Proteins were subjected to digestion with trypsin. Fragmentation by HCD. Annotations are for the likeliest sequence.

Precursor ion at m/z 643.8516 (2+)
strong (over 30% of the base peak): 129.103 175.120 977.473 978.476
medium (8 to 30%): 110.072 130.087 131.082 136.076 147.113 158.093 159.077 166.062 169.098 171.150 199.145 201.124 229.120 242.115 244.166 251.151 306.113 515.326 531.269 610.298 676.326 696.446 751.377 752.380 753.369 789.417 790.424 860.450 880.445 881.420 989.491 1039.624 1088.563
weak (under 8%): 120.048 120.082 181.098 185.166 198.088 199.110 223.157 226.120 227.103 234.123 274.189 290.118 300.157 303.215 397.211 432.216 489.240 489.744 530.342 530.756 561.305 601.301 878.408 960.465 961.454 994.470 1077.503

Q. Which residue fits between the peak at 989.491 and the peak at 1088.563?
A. The residue matching the gap of 99.072 is valine (V), residue mass 99.068.

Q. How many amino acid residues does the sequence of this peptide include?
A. Number of residues: 11.

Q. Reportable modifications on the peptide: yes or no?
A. No modification to report.

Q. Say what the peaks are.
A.
m/z 175.120: y1 +R
m/z 303.215: y2 +K
m/z 561.305: y4 +EE
m/z 676.326: y5 +D
m/z 789.417: y6 +I
m/z 860.450: y7 +A
m/z 989.491: y8 +E
m/z 1088.563: y9 +V
m/z 199.145: b2 +VV
m/z 158.093: y1-NH3
m/z 171.150: a2
m/z 300.157: int VEA

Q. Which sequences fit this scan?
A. VVVEAIDEEKR, 99%

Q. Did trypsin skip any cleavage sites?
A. 1 in total, after K10.